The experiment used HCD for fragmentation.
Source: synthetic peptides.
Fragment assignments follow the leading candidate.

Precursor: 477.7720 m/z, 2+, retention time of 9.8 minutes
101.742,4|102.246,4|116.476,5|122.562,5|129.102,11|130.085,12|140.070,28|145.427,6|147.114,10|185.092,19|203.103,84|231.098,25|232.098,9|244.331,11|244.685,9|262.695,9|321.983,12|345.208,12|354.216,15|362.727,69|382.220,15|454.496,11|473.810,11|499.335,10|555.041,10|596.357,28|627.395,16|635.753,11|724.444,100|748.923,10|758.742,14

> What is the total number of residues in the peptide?
It has 8 residues.

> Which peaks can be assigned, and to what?
129.102 → y1-H2O
130.085 → y1-NH3
147.114 → y1
203.103 → a2
231.098 → b2
354.216 → y6-NH3++
362.727 → y6++
382.220 → internal-PQR
499.335 → y4
627.395 → y5
724.444 → y6

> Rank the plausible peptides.
1) TEPQRPVK 0.98

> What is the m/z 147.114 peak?
The peak at m/z 147.114 is y1: the last residue (K), charge 1+.

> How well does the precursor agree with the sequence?
Referenced to the computed m/z of 477.7720, the error is 0.0 ppm.

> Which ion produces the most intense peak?
The ion y6 gives the peak at m/z 724.444; it corresponds to the last 6 residues (PQRPVK), charge 1+.